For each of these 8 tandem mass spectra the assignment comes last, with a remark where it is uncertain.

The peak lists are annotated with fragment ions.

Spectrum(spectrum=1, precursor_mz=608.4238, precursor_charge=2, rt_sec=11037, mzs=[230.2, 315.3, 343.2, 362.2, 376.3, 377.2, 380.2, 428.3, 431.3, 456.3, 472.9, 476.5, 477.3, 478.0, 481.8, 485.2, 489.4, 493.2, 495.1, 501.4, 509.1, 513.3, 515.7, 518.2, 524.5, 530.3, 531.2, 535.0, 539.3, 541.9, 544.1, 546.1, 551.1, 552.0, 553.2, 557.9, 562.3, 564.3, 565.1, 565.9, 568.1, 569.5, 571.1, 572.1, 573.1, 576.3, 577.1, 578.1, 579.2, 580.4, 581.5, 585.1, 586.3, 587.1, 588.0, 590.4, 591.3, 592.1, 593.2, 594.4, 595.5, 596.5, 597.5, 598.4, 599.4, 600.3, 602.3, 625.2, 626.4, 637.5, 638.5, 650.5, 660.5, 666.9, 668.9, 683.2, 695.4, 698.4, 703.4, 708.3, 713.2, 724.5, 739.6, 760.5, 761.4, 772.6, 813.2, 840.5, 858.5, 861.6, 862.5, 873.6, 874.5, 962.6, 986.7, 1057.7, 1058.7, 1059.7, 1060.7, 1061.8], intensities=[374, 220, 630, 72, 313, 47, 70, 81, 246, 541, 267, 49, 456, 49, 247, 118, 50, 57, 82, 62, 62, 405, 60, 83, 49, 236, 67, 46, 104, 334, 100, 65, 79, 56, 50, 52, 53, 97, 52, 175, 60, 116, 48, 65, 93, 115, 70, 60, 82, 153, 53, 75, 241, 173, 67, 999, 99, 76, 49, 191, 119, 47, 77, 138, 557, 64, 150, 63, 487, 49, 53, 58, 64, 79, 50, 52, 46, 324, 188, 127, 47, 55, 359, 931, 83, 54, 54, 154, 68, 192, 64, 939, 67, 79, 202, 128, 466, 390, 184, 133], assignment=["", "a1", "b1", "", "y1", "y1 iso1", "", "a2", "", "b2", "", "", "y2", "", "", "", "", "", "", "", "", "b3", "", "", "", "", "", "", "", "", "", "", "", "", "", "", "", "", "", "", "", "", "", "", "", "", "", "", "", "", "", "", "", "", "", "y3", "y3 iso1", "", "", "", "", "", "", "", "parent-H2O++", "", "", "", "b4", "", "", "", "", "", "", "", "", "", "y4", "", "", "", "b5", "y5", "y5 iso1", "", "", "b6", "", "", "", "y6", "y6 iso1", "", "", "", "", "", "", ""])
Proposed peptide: [TMT6plex]-LLGIITK[TMT6plex]
How sure: 0.45
Other contenders: [TMT6plex]-LLGLITK[TMT6plex] - 0.45
The I/L forms fit the peaks equally well.

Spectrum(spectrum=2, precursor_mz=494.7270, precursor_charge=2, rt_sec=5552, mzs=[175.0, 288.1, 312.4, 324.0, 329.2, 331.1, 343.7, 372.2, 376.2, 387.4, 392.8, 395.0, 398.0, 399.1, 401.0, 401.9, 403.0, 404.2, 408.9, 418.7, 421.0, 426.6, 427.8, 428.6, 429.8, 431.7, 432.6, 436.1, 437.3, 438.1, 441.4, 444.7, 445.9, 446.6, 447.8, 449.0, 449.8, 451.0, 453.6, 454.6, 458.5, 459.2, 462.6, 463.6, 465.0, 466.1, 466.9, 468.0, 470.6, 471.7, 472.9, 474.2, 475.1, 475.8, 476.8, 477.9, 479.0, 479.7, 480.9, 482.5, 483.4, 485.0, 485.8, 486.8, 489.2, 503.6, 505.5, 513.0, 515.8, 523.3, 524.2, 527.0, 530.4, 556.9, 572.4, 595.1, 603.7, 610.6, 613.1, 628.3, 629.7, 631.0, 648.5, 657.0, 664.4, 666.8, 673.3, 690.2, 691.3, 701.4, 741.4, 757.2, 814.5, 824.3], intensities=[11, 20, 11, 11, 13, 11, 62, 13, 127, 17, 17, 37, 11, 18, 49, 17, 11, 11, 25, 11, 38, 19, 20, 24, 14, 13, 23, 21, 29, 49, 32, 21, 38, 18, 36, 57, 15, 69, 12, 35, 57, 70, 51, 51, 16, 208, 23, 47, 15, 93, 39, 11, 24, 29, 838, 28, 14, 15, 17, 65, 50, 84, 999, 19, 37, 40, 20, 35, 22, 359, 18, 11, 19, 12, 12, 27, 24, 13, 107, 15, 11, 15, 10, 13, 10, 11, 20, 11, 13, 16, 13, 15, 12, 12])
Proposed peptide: no reliable match

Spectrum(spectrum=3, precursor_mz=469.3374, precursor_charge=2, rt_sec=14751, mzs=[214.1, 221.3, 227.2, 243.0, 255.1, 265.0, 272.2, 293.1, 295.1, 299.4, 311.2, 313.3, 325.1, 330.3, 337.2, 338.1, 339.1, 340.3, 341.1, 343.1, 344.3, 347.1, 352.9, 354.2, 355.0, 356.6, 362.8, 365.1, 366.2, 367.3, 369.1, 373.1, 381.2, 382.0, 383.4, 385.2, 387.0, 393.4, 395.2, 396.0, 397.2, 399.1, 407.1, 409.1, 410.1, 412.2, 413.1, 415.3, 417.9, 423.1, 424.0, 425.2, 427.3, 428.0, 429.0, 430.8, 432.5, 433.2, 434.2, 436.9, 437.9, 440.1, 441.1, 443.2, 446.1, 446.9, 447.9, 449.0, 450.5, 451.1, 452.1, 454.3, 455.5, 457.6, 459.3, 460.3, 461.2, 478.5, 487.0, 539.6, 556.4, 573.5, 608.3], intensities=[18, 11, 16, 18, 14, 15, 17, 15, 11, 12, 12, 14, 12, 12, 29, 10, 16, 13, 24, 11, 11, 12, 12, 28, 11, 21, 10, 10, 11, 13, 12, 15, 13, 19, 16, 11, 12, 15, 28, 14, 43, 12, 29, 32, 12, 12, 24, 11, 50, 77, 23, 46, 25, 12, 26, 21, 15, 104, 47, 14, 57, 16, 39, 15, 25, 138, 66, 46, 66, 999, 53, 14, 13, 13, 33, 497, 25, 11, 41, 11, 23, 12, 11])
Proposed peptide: unidentified

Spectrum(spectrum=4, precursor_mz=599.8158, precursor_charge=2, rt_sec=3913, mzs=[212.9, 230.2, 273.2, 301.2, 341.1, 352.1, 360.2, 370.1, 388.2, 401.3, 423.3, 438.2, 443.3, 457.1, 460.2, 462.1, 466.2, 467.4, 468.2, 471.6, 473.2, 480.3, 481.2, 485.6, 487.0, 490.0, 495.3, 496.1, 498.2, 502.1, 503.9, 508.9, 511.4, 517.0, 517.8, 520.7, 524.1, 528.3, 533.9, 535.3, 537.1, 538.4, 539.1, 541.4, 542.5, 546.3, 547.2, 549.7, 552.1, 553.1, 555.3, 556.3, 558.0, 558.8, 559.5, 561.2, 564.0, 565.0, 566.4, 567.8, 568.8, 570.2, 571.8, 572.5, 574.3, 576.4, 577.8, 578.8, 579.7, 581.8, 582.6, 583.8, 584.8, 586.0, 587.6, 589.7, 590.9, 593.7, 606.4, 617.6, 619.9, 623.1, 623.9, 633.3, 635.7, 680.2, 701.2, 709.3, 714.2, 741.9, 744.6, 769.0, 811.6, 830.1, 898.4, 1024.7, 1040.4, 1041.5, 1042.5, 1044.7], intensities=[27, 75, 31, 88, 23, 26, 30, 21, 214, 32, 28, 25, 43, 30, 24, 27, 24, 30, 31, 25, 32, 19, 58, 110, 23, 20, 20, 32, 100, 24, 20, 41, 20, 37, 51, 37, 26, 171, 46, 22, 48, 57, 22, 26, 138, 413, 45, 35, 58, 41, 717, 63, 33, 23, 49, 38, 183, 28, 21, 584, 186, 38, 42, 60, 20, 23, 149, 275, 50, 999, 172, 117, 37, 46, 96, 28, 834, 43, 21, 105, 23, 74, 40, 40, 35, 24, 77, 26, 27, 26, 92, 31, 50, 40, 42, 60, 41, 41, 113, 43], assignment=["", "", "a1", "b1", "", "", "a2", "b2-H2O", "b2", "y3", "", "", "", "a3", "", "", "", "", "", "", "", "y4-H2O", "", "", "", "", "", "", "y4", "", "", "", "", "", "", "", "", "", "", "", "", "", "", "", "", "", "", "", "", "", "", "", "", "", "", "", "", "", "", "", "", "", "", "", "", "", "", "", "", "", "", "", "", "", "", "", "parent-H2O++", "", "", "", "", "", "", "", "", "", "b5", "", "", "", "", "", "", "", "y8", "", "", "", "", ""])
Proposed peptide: [TMT6plex]-ASPDTPPER
How sure: 0.45

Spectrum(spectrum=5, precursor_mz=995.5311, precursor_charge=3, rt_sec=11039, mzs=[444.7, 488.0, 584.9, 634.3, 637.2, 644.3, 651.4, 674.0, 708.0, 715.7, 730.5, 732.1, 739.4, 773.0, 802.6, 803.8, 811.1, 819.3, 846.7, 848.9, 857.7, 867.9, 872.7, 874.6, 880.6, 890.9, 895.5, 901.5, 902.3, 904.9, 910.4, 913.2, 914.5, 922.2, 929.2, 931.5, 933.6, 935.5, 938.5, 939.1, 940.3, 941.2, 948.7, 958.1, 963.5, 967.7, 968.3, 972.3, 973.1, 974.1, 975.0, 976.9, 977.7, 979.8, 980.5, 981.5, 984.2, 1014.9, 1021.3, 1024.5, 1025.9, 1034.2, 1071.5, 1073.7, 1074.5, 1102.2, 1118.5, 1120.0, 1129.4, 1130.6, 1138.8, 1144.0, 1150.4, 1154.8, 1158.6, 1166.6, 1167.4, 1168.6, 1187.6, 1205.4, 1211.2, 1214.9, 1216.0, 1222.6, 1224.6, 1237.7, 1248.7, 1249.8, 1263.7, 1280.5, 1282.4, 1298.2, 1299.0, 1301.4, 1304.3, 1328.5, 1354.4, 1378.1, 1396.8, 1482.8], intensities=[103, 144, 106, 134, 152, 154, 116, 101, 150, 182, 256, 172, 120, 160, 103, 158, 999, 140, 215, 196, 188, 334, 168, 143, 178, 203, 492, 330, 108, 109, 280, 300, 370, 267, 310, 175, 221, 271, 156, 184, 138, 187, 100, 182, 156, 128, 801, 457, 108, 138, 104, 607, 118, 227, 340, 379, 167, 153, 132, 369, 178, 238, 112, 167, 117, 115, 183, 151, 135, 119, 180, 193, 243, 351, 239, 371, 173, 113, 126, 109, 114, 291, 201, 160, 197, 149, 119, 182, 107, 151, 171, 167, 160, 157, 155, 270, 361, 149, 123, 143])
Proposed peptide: none found

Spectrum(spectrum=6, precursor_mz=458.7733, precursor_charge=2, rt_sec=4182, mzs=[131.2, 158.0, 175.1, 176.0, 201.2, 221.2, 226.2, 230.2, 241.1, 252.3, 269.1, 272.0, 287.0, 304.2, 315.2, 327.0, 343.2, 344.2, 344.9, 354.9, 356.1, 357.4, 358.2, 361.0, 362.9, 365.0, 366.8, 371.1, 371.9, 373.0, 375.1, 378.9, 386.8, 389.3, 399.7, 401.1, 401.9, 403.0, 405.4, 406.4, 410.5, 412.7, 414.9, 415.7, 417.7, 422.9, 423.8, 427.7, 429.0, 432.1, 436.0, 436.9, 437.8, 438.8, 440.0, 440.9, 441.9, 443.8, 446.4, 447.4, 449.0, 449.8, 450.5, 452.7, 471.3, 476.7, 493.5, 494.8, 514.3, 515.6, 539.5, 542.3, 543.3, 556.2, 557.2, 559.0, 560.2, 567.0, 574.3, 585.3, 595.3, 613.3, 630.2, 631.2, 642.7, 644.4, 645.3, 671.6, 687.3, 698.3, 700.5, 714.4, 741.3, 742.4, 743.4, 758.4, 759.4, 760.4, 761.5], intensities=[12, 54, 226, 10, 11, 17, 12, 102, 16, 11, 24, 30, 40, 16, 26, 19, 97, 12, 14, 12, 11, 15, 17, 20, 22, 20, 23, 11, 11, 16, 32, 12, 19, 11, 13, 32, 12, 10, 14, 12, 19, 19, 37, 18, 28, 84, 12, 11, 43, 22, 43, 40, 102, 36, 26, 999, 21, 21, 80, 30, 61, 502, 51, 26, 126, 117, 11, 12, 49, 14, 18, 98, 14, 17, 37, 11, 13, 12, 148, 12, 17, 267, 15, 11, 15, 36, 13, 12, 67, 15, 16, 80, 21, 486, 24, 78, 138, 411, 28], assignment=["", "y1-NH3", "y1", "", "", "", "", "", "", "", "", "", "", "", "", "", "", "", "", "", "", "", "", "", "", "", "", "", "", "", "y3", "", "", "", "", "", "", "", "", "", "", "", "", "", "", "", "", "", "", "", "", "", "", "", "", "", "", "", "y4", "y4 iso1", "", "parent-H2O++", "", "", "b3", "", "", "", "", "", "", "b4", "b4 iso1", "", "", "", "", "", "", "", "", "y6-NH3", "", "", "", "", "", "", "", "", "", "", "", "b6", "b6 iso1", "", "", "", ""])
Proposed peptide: [TMT6plex]-GALAEAR
How sure: 0.55

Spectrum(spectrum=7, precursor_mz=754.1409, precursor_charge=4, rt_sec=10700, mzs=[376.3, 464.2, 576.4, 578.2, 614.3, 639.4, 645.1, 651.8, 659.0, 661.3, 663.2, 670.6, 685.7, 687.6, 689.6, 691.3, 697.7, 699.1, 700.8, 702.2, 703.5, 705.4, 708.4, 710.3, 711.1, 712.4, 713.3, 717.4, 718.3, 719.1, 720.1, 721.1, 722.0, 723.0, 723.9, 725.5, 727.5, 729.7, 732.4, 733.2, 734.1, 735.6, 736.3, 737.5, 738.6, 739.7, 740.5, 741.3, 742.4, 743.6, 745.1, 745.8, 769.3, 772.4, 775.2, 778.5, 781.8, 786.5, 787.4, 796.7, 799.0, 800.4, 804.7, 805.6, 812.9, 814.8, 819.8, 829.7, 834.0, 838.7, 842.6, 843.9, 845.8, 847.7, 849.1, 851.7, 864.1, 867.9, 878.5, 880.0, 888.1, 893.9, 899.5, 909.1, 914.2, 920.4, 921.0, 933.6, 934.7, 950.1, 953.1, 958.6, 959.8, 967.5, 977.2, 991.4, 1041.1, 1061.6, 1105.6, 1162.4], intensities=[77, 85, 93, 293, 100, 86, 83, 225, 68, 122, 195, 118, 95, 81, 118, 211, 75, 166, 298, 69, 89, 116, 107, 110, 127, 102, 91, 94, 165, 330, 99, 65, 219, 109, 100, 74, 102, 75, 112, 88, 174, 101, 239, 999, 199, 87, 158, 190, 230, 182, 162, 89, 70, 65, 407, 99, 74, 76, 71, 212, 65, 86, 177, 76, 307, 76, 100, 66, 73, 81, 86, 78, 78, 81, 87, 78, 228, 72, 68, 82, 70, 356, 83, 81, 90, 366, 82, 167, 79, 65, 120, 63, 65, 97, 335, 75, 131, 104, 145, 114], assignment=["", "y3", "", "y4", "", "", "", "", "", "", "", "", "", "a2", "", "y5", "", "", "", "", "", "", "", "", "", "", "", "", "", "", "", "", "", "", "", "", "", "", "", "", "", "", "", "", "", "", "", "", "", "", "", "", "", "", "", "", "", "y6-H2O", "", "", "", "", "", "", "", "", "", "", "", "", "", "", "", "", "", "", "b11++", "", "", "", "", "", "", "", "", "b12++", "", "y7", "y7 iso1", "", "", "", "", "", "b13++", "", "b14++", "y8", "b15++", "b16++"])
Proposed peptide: [TMT6plex]-K[TMT6plex]QEPVGQDC[Carbamidomethyl]PELLQEIINEC[Carbamidomethyl]R
How sure: 0.95
Calculated mass: 3012.5414 Da
Mass error: -2.3 ppm
Source protein: Mixed lineage kinase domain-like protein (Mlkl, A6IZ87)

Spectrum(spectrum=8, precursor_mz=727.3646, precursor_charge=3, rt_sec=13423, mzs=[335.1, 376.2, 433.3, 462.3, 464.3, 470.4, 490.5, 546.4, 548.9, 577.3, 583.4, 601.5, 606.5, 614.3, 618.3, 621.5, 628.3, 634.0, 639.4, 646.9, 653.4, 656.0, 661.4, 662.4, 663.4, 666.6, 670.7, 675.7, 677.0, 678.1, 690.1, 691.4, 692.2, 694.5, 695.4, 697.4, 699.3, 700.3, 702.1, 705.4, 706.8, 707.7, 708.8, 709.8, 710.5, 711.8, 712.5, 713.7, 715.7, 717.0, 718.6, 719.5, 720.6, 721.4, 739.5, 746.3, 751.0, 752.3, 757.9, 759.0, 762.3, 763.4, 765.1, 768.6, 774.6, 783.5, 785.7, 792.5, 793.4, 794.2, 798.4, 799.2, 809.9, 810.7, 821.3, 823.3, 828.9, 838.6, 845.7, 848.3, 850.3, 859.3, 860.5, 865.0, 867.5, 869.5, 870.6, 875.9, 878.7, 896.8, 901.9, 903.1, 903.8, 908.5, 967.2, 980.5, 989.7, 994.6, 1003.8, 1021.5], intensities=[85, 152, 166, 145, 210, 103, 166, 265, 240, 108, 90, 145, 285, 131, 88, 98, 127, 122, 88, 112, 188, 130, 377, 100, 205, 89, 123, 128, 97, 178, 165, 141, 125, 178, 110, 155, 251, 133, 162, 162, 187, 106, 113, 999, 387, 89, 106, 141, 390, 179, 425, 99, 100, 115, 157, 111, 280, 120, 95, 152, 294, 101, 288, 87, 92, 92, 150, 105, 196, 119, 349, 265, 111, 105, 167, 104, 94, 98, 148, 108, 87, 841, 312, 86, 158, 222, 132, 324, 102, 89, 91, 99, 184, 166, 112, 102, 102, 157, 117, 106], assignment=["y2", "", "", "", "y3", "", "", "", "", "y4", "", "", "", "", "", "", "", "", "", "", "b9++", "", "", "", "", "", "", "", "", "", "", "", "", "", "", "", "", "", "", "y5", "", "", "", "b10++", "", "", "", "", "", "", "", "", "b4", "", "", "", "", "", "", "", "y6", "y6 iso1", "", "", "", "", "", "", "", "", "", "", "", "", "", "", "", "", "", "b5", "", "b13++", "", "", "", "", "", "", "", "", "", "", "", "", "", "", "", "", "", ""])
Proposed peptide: [TMT6plex]-VDFEQLTENLGQLEC[Carbamidomethyl]R
How sure: 0.85
Calculated mass: 2179.0782 Da
Mass error: -2.9 ppm
Source protein: Formin homology 2 domain containing 1 (Fhod1, A0A0G2JZ38)

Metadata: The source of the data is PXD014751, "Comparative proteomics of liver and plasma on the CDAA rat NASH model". This one is from Rattus norvegicus. Recorded for this sample: strain: Han Wistar (RjHan:WI); time: 12 weeks on diet; diet: CDAA and CSAA animals mixed in one TMT plex. The proteins were cleaved with trypsin. Run on Orbitrap Fusion Lumos, fragmented with CID. MS2 resolution: low (0.5 m/z tolerance).